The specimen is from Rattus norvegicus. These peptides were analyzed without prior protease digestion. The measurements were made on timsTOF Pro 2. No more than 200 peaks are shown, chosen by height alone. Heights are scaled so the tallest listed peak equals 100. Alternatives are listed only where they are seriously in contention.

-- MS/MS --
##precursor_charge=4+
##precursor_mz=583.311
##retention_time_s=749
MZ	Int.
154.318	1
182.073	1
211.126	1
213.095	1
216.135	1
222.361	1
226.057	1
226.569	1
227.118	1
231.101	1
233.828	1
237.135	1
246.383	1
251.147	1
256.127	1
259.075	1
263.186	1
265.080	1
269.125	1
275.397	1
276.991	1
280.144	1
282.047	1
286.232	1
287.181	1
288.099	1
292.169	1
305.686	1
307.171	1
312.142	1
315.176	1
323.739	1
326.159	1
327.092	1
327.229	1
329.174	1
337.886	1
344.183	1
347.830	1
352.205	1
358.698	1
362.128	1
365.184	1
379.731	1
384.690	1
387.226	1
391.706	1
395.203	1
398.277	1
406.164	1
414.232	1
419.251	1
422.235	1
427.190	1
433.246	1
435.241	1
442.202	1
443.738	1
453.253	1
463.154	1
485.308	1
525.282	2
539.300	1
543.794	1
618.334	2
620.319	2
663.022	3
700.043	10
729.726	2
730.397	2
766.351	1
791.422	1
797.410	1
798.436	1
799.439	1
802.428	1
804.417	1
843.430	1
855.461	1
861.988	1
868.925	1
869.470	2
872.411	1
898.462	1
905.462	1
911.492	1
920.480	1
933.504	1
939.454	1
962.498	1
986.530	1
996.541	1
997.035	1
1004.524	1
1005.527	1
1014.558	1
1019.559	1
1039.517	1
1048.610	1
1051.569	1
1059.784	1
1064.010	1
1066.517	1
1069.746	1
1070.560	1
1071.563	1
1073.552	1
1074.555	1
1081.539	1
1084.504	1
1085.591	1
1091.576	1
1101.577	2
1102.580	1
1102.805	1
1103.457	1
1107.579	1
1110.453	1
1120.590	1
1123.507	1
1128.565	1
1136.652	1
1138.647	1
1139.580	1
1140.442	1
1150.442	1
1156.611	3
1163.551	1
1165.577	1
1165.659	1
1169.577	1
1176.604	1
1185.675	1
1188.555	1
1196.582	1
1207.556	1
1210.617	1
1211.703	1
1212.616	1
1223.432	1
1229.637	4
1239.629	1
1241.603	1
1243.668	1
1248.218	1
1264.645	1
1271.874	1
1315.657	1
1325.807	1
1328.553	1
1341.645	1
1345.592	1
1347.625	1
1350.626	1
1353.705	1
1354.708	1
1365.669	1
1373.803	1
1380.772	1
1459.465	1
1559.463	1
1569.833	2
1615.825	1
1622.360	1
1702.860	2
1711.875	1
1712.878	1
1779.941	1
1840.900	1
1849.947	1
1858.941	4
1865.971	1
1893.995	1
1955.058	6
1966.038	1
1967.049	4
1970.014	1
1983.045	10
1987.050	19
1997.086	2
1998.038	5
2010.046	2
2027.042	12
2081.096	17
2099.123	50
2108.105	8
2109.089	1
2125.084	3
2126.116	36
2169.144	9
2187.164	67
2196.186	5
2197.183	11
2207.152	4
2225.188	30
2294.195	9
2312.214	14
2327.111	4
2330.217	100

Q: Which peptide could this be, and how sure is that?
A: (+42.01)-TSLKRSQTERPVTADRASVVS
Posterior probability: 99%

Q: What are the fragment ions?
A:
* 804.417 = y8
* 905.462 = y9
* 1004.524 = y10
* 1101.577 = y11
* 1615.825 = y15
* 1702.860 = y16
* 1858.941 = y17
* 620.319 = y17³⁺
* 1987.050 = y18
* 663.022 = y18³⁺
* 2187.164 = y20
* 729.726 = y20³⁺
* 344.183 = b3
* 422.235 = b7²⁺
* 1073.552 = b9
* 1229.637 = b10
* 2027.042 = b18
* 2126.116 = b19
* 2225.188 = b20
* 986.530 = y10-H2O
* 1970.014 = y18-NH3
* 2169.144 = y20-H2O
* 305.686 = b5-H2O²⁺
* 1212.616 = b10-NH3
* 2010.046 = b18-NH3
* 2108.105 = b19-H2O
* 2207.152 = b20-H2O
* 2197.183 = a20
* 2330.217 = precursor
* 315.176 = int. RAS
* 398.277 = int. LKR
* 485.308 = int. SLKR
* 1005.527 = y10 isotope
* 1074.555 = b9 isotope
* 1102.580 = y11 isotope
* 2109.089 = b19-H2O isotope